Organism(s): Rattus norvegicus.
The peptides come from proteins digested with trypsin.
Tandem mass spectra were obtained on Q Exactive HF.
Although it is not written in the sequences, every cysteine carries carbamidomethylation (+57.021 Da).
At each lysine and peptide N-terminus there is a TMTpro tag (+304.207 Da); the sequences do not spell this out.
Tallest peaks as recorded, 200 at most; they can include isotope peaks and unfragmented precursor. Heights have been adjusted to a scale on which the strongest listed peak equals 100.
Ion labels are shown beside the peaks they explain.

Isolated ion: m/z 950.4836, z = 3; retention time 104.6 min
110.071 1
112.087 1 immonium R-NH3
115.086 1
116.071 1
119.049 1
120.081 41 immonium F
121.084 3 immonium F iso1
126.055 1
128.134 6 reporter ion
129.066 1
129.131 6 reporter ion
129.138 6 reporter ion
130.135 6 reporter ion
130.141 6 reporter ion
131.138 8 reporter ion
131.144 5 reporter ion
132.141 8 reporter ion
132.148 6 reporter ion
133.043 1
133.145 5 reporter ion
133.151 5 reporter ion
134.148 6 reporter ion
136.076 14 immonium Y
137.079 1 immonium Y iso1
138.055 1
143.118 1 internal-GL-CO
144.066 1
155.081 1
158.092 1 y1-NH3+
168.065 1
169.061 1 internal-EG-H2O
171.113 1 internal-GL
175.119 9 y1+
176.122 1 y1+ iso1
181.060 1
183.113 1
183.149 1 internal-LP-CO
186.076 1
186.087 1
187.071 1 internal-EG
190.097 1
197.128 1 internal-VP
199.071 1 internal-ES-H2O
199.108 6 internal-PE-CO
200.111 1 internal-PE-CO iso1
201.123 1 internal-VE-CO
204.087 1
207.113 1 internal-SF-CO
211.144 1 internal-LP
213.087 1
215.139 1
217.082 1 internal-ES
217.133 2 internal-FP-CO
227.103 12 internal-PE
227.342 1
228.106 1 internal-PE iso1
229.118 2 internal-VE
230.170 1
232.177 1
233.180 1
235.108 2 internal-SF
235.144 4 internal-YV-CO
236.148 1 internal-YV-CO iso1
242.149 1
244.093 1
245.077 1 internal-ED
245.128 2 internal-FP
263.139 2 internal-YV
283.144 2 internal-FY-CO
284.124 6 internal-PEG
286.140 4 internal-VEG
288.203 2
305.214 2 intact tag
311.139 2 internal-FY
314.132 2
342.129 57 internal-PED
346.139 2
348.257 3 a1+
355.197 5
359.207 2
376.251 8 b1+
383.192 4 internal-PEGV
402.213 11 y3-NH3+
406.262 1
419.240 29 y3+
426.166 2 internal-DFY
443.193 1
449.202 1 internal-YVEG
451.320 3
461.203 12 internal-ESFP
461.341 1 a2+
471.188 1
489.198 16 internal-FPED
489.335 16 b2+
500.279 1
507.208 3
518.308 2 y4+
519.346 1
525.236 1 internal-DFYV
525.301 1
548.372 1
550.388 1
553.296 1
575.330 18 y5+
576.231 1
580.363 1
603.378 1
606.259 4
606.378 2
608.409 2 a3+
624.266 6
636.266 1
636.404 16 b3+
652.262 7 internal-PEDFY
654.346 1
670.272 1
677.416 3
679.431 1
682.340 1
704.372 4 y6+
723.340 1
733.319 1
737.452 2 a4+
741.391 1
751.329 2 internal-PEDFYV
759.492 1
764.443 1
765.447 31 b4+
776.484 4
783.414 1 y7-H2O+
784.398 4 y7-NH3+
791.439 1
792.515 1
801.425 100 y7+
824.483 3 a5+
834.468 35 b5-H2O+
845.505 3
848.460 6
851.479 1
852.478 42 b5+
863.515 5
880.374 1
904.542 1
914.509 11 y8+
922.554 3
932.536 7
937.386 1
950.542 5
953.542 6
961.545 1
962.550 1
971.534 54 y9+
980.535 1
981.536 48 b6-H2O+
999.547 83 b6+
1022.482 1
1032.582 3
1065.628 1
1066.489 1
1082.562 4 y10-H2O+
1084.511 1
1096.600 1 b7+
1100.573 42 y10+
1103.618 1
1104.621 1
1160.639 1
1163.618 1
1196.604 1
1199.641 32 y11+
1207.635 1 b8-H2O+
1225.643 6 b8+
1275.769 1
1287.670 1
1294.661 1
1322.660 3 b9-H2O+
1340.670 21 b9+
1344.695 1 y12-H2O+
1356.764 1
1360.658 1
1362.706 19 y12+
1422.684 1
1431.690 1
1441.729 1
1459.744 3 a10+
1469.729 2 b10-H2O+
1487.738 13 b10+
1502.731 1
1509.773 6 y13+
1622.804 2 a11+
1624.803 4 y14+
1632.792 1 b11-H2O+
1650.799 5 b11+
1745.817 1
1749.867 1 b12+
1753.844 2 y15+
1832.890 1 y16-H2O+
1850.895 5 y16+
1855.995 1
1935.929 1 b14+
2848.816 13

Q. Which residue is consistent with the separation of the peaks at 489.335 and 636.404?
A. The spacing of 147.069 matches phenylalanine (F), whose residue mass is 147.068.

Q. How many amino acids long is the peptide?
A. The peptide has 22 residues.

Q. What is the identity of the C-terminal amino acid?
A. Arginine [R].

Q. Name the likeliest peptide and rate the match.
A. ALFESFPEDFYVEGLPEGVPFR (prob. 99%)

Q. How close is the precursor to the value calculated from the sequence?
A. The calculated m/z is 950.4834, so the error is +0.2 ppm.